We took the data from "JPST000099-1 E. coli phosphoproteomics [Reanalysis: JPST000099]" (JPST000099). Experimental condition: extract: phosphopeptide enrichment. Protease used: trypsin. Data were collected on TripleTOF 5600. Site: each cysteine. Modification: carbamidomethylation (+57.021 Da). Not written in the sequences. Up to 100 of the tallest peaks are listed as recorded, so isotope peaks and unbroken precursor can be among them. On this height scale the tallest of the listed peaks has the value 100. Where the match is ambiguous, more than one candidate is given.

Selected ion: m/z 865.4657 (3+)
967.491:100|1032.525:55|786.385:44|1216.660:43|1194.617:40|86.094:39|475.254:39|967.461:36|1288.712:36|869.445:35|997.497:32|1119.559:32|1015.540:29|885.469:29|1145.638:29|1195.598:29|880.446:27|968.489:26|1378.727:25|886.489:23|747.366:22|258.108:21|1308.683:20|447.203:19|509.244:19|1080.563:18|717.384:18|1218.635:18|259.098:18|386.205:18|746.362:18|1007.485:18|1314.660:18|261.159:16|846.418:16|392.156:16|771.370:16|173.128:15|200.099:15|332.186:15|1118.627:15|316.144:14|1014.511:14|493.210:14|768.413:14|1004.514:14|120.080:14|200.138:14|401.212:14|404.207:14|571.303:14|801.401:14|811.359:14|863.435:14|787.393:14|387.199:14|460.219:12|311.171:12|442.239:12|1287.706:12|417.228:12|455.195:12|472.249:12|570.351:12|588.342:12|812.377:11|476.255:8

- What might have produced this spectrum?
  VTNTEQLVFIAALNISYELAQEK (confidence 99%)

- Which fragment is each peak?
  86.094 immonium L/I; 120.080 immonium F; 173.128 a(2); 386.205 y(3)-H2O; 404.207 y(3); 475.254 y(4); 476.255 y(4) isotope; 571.303 y(5)-NH3; 588.342 y(5); 717.384 y(6); 786.385 b(7); 787.393 b(7) isotope; 863.435 y(7)-NH3; 880.446 y(7); 885.469 b(8); 967.461 y(8); 1014.511 b(9)-H2O; 1032.525 b(9); 1080.563 y(9); 1145.638 b(10); 1194.617 y(10); 1216.660 b(11); 1287.706 b(12); 1378.727 y(12)

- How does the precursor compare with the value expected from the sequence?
  Theory gives m/z 865.4619; the error is then +4.4 ppm.

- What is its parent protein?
  Cell division protein ZapA (zapA, P0ADS4), residues 47 to 69.

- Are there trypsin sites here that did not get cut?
  Zero missed sites.